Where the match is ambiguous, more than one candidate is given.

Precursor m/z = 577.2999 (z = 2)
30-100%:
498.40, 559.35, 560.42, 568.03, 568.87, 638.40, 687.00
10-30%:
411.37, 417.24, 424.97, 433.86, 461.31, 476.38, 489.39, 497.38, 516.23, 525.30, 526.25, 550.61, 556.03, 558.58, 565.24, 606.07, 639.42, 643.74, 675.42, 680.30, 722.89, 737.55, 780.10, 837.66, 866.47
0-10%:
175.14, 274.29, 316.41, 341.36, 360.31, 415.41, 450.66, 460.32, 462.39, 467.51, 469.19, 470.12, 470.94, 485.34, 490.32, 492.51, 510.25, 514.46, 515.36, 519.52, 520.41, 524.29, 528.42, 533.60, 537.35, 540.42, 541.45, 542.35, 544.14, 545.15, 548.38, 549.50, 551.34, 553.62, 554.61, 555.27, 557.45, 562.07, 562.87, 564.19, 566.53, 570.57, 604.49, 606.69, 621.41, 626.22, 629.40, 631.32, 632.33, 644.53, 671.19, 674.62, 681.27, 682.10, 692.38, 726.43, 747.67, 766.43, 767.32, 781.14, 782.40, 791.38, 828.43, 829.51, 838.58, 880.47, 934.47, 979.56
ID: SAEEVLNHVR
Match confidence: 99%
Mods: none
Theoretical neutral mass: 1152.5887 Da
Precursor mass error: -3.0 ppm
Intensity explained: 31%
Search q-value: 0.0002
Interpreted peaks: 175.14 y1, 274.29 y2, 411.37 y3, 417.24 b4, 433.86 y7²⁺, 498.40 y8²⁺, 516.23 b5, 525.30 y4, 526.25 y4+i, 568.03 prec-H2O²⁺, 621.41 y5-NH3, 629.40 b6, 638.40 y5, 639.42 y5+i, 726.43 b7-NH3, 737.55 y6, 866.47 y7, 880.47 b8, 979.56 b9

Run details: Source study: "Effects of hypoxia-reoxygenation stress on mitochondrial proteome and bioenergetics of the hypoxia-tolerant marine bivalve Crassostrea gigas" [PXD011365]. Origin (species): Magallana gigas. Conditions of this sample: material: gill mitochondria; extract: phosphoprotein-enriched mitochondrial proteins. The digest was prepared with trypsin. Low-resolution MS/MS; allow 0.5 m/z on fragment masses.